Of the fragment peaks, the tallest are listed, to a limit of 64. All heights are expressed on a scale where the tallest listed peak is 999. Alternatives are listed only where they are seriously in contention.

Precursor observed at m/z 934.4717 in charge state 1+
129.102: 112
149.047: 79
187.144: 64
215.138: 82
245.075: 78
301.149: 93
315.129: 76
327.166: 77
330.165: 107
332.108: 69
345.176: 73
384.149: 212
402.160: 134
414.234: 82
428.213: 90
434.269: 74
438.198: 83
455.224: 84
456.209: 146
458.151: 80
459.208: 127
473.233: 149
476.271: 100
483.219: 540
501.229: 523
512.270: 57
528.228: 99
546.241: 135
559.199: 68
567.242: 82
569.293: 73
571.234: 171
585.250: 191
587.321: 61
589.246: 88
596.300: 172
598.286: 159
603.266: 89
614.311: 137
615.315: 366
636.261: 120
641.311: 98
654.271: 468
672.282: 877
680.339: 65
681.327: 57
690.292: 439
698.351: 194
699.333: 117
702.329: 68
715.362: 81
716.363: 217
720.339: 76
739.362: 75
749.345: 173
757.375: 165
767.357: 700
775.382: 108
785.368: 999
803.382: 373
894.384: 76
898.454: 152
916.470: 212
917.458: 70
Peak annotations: 476.271 y5 | 720.339 y7 +DE | 215.138 b2 +TI | 330.165 b3 +D | 459.208 b4 +E | 546.241 b5 +S | 603.266 b6 +G | 690.292 b7 +S | 803.382 b8 +I | 702.329 y7-H2O | 528.228 b5-H2O | 585.250 b6-H2O | 672.282 b7-H2O | 785.368 b8-H2O | 187.144 a2 | 775.382 a8 | 916.470 precursor-H2O | 332.108 internal-DES | 345.176 internal-SGSI
Putative IDs: {"TIDESGSIL": 0.99}
Modifications: none; Molecular formula: C39H67N9O17; Intensity explained: 38%; Bonds covered: 7 of 8; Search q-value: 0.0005; Residues the ladder does not order: T1-I2

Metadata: This one is from Homo sapiens. The sample: strain: C8166; material: T cell line cells; treatment: uninfected; extract: HLA class I-bound peptides (W6/32 immunoprecipitation). Prep note: protease digestion skipped. Measured on Orbitrap Fusion Lumos.